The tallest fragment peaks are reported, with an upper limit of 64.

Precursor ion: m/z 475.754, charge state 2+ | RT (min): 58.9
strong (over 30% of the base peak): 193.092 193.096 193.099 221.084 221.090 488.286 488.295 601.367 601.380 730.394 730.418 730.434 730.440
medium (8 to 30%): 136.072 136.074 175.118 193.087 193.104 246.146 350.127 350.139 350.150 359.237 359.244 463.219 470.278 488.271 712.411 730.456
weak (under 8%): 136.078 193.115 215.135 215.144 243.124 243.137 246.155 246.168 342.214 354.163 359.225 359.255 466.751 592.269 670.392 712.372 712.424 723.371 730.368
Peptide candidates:
- GYEIELAR, very strong, 99%
Modifications: none
Molecular formula: C42H67N11O14
Monoisotopic mass: 949.4869 Da
Intensity explained: 41%
Bond coverage: 6 of 7
Residues the ladder does not order: G1-Y2
Matched peaks:
ion	m/z
imm Y	136.074
y1	175.118
a2	193.096
b2	221.090
y2	246.155
y3-NH3	342.214
b3	350.139
y3	359.237
b4	463.219
p-H2O++	466.751
y4-H2O	470.278
y4	488.286
b5	592.269
y5	601.367
y6-H2O	712.411
y6	730.418

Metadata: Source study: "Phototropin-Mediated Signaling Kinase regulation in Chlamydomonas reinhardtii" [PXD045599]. Material from Chlamydomonas reinhardtii was analysed. The digest was prepared with trypsin. Acquisition was done on TripleTOF 5600.